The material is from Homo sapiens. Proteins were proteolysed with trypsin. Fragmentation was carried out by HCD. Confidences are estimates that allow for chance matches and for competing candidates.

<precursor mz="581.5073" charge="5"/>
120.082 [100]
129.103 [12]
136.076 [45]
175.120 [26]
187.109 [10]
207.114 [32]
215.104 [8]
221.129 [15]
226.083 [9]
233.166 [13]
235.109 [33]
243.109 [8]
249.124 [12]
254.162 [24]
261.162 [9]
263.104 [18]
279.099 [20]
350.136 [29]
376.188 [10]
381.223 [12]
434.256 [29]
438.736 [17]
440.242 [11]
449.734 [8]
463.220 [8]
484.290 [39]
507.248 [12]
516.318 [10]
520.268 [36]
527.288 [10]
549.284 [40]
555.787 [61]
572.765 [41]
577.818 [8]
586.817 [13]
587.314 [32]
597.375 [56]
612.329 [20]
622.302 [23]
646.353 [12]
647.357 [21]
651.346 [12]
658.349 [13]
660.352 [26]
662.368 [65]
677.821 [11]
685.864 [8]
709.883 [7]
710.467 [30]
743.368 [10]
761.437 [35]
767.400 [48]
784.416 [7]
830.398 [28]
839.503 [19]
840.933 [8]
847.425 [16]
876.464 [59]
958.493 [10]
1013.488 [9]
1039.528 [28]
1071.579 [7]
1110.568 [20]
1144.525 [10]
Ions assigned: 175.12 [y1 +R], 434.26 [y3 +MK], 549.28 [y4 +D], 662.37 [y5 +L], 761.44 [y6 +V], 381.22 [y6^2], 876.46 [y7 +D], 438.74 [y7^2], 1039.53 [y8 +Y], 520.27 [y8^2], 1110.57 [y9 +A], 555.79 [y9^2], 612.33 [y10^2 +L], 685.86 [y11^2 +F], 254.16 [b2 +RP], 440.24 [b3 +W], 587.31 [b4 +F], 658.35 [b5 +A], 830.40 [b7 +GD], 958.49 [b8 +K], 1071.58 [b9 +I], 586.82 [b10^2 +T], 660.35 [b11^2 +F], 709.88 [b12^2 +V], 767.40 [b13^2 +D], 840.93 [b14^2 +F], 527.29 [b9-H2O^2], 651.35 [b11-H2O^2], 187.11 [VD-CO internal], 207.11 [AY-CO internal], 215.10 [VD internal], 221.13 [TF-CO internal], 233.17 [FL-CO internal], 235.11 [AY internal], 249.12 [TF internal], 261.16 [FL internal], 263.10 [DF internal], 279.10 [YD internal], 350.14 [AYD internal], 376.19 [DFL internal], 463.22 [TFVD internal], 120.08 [immonium F], 136.08 [immonium Y]
Sequence: RPWFAGDKITFVDFLAYDVLDMKR - 99%
Elemental formula: C137H203N33O35S | Calculated mass: 2902.4840 Da | Intensity explained: 74% | From protein: Glutathione S-transferase Mu 5 (GSTM5, P46439) | Precursor neutral mass: 2902.500 Da | Stretches of unproven order: R1-P2, G6-D7, M22-K23
Likely co-fragmented peptide: IRVDILENQVMDNHMELVR/4 at m/z 581.80, with 484.29 [b4], 516.32 [y4], 597.38 [b5], 647.36 [y5], 784.42 [y6], 839.50 [b7], 1013.49 [y8], 1144.53 [y9]